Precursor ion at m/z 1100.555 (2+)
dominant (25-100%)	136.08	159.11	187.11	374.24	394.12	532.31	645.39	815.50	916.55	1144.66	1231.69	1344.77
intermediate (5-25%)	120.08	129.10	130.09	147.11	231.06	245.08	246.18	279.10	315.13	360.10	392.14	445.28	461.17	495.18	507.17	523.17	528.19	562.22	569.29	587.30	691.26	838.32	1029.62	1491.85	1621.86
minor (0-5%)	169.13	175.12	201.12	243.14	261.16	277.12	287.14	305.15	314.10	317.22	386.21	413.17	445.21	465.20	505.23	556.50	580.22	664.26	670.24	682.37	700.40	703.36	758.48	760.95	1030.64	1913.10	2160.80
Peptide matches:
- SVYDDEFLSDLTGLLSAGAVK - firm
Molecular formula: C98H154N22O35
Explained intensity: 87%
Order not shown by the fragments: S1-V2, Y3-D4
Annotated peaks: 1231.69 -> y13 | 136.08 -> imm Y | 532.31 -> y6 | 815.50 -> y9 | 1344.77 -> y14 | 159.11 -> a2 | 394.12 -> internal-YDD | 916.55 -> y10 | 187.11 -> b2 | 374.24 -> y4 | 645.39 -> y7 | 1144.66 -> y12 | 360.10 -> internal-DDE | 120.08 -> imm F | 245.08 -> internal-DE | 1491.85 -> y15 | 691.26 -> b6-18 | 445.28 -> y5 | 279.10 -> internal-YD | 147.11 -> y1 | 246.18 -> y2 | 392.14 -> internal-DEF | 1029.62 -> y11 | 130.09 -> y1-17 | 129.10 -> y1-18 | 507.17 -> internal-DDEF | 231.06 -> internal-DD | 562.22 -> b5-18 | 838.32 -> b7-18 | 580.22 -> b5 | 277.12 -> internal-EF | 287.14 -> internal-SAGA | 465.20 -> b4 | 505.23 -> internal-DEFL | 758.48 -> y8 | 261.16 -> internal-FL | 317.22 -> y3 | 201.12 -> internal-LS

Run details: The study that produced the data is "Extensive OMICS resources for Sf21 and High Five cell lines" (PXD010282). The study covers Spodoptera frugiperda and Trichoplusia ni. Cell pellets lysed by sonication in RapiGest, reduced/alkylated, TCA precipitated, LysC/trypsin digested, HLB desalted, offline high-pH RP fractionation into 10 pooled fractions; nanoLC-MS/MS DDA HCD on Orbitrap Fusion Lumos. Experimental condition: strain: Sf21; material: cells; extract: tryptic peptides, high pH reversed-phase prefractionated; method: MaxQuant Andromeda peak list, HCD FTMS. The protease here was trypsin. The peak lists were processed by MaxQuant, which moves fragments of known charge to their 1+ m/z.